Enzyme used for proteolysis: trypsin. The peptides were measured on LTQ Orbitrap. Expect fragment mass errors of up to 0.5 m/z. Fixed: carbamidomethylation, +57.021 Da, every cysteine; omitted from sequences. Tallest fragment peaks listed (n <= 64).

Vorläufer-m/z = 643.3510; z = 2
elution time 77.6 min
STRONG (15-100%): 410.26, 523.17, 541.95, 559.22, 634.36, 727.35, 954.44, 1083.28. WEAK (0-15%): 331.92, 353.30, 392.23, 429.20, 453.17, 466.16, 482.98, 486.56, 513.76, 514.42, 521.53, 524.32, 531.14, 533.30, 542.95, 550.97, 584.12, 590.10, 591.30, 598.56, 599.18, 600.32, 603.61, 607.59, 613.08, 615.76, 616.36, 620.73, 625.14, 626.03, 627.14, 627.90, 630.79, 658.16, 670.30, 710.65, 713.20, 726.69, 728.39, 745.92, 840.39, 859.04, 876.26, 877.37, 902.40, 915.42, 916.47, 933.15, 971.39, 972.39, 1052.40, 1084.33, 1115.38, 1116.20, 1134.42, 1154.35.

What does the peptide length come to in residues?
12 residues long.

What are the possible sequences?
MAENLGFLGSLK(+6.02), almost certain

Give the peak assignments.
b3 331.92
y3 353.30
y4-H2O 392.23
y4 410.26
y5 523.17
y5 iso1 524.32
a5 531.14
b5-NH3 or y10(2+) 541.95
b5 559.22
b6-NH3 599.18
p-H2O(2+) 634.36
y6 670.30
y7 727.35
y7 iso1 728.39
y8 840.39
b8 876.26
b8 iso1 877.37
b9-H2O 915.42
y9 954.44
y10 1083.28
y10 iso1 1084.33
b11-H2O 1115.38
b11-H2O iso1 1116.20

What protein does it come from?
Succinate--CoA ligase [GDP-forming] subunit beta, mitochondrial (Suclg2, Q9Z2I8), residues 208 to 219.

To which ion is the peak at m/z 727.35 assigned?
m/z 727.35 represents y7, namely the last 7 residues (GFLGSLK), charge 1+.